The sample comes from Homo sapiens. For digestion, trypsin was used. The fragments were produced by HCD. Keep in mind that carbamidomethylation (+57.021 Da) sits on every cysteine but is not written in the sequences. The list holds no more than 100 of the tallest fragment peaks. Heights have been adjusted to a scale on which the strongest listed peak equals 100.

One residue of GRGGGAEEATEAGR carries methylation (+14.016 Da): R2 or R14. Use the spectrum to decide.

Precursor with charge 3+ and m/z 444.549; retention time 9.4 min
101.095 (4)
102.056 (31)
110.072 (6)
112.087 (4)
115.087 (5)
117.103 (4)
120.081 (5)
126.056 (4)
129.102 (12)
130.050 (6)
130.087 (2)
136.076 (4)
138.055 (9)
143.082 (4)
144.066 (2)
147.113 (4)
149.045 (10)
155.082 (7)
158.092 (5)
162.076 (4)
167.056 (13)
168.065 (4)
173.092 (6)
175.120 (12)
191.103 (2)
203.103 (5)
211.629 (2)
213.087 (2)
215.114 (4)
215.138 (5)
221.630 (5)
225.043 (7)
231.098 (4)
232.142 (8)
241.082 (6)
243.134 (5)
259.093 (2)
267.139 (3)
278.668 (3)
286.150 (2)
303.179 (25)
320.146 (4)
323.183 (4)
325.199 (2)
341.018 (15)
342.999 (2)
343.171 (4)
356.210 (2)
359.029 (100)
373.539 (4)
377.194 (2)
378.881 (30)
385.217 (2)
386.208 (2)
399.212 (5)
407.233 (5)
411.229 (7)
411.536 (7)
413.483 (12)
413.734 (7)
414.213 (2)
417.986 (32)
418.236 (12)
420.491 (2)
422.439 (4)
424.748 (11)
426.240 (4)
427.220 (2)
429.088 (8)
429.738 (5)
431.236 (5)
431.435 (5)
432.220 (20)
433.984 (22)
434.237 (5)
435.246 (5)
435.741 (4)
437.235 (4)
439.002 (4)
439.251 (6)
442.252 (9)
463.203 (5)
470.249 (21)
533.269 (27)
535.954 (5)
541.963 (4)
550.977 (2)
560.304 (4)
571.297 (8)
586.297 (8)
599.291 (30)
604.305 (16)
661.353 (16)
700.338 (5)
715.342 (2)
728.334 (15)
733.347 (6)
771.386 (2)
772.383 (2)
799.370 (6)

Modification site R2, peptide GR(me)GGGAEEATEAGR. Localization to R2 is in line with y3 at 303.179, y5 at 533.269 and b7 at 599.291; localization to R14 is not.

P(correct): 99%
Fragment ions: 175.120 is y1 | 232.142 is y2 | 303.179 is y3 | 432.220 is y4 | 533.269 is y5 | 267.139 is y5++ | 604.305 is y6 | 733.347 is y7 | 399.212 is b5 | 470.249 is b6 | 599.291 is b7 | 728.334 is b8 | 799.370 is b9 | 158.092 is y1-NH3 | 215.114 is y2-NH3 | 286.150 is y3-NH3 | 414.213 is y4-H2O | 586.297 is y6-H2O | 715.342 is y7-H2O | 191.103 is b5-H2O++ | 442.252 is a6 | 571.297 is a7 | 700.338 is a8 | 102.056 is immonium E | 112.087 is immonium R-NH3